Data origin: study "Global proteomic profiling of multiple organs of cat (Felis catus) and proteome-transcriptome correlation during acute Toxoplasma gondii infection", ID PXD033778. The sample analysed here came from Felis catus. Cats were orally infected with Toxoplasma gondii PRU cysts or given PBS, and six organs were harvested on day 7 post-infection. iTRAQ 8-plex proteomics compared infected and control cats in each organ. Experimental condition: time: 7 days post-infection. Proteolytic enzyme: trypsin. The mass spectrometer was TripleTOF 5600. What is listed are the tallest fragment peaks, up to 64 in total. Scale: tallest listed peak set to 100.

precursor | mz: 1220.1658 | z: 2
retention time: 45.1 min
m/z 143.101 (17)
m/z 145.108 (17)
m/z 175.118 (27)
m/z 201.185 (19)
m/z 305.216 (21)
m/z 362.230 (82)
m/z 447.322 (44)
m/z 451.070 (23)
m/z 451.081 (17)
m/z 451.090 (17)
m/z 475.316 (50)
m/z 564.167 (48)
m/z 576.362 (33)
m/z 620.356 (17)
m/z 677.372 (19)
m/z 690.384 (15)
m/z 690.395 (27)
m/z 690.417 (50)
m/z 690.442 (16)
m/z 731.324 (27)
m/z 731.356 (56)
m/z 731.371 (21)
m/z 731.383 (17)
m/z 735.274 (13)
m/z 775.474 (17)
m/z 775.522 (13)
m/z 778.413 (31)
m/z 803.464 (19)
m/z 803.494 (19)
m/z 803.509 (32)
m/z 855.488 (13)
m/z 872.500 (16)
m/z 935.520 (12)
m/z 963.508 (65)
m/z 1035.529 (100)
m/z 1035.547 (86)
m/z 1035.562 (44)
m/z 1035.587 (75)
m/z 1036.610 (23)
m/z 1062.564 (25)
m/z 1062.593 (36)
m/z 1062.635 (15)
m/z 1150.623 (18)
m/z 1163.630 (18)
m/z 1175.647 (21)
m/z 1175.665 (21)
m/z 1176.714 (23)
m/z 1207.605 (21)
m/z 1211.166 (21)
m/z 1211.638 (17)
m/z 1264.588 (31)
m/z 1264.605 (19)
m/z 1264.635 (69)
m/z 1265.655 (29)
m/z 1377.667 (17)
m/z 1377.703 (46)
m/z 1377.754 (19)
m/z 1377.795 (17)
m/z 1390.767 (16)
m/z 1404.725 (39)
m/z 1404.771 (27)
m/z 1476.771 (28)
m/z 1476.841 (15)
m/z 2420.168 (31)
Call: (+304.21)-GITNLC(+57.02)VIGGDGSLTGANIFR - 0.99
PTMs: an iTRAQ 8-plex tag on the N-terminus and carbamidomethylation on C6; Chemical formula: C98[13C]7H175N30[15N]O33S; Monoisotopic mass: 2438.2894 Da; Precursor mass error: +11.3 ppm; Backbone bonds with an ion: 14 of 20; Residues the ladder does not order: G10-D11, G12-L14, A17-F20
Fragment ions: 175.12: y1, 620.36: y5, 677.37: y6, 778.41: y7, 1035.56: y10, 1207.61: y12, 1264.64: y13, 1377.70: y14, 1476.77: y15, 362.23: b1, 475.32: b2, 576.36: b3, 690.42: b4, 803.49: b5, 963.51: b6, 1062.59: b7, 1175.67: b8, 1404.73: b11, 447.32: a2, 935.52: a6, 1211.17: precursor-H2O++, 1211.64: precursor-NH3++